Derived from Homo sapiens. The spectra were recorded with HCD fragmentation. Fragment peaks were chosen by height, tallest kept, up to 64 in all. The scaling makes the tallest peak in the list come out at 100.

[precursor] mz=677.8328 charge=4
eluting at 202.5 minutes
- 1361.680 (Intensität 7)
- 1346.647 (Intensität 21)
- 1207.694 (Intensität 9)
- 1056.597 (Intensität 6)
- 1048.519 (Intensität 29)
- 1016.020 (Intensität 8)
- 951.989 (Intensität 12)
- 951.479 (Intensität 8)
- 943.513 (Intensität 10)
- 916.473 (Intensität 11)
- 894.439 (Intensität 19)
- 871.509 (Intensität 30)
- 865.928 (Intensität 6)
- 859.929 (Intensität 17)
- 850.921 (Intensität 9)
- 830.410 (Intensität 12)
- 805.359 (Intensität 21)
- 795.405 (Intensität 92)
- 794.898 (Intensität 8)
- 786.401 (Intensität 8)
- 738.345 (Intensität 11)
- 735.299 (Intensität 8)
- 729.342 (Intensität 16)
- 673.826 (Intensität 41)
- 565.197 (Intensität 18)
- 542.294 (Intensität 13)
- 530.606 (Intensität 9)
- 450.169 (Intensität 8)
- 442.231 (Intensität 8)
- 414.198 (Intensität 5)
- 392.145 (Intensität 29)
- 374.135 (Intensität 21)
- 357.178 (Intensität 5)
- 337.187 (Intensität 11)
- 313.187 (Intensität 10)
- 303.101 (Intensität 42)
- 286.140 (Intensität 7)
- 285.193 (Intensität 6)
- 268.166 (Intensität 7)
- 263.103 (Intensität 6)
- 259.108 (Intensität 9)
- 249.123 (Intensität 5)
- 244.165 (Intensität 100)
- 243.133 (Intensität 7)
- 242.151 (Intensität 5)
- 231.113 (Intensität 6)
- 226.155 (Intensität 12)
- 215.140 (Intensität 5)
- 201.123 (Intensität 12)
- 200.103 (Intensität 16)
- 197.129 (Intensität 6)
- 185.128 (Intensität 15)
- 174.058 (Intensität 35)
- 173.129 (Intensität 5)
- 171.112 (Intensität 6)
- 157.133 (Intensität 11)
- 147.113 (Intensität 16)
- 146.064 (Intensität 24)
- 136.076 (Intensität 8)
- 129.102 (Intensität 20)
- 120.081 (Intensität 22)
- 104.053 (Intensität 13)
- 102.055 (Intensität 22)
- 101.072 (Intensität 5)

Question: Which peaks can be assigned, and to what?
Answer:
- 101.072: immonium Q
- 102.055: immonium E
- 104.053: immonium M
- 120.081: immonium F
- 129.102: y1-H2O
- 146.064: a1
- 147.113: y1
- 157.133: int AL-CO
- 171.112: int LG
- 174.058: b1
- 185.128: int AL
- 200.103: int GAA
- 215.140: int LE-CO
- 226.155: y2-H2O
- 242.151: int LGA
- 243.133: int LE
- 244.165: y2
- 263.103: int FD
- 286.140: int DLG
- 303.101: b2
- 313.187: int LGAA
- 357.178: int DLGA
- 374.135: int EFD-H2O
- 392.145: int EFD
- 414.198: int PTSQ
- 450.169: b3
- 530.606: y17+++
- 542.294: int PTSQK
- 565.197: b4
- 735.299: b6
- 738.345: y8
- 786.401: y17-H2O++
- 795.405: y17++
- 850.921: y18-H2O++
- 859.929: y18++
- 894.439: y10
- 916.473: y19++
- 951.989: y20++
- 1016.020: y22++
- 1048.519: y12

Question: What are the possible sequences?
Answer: [Acetyl]-MEFDLGAALEPTSQKPGVGAGHGGDPK (very strong, 99%)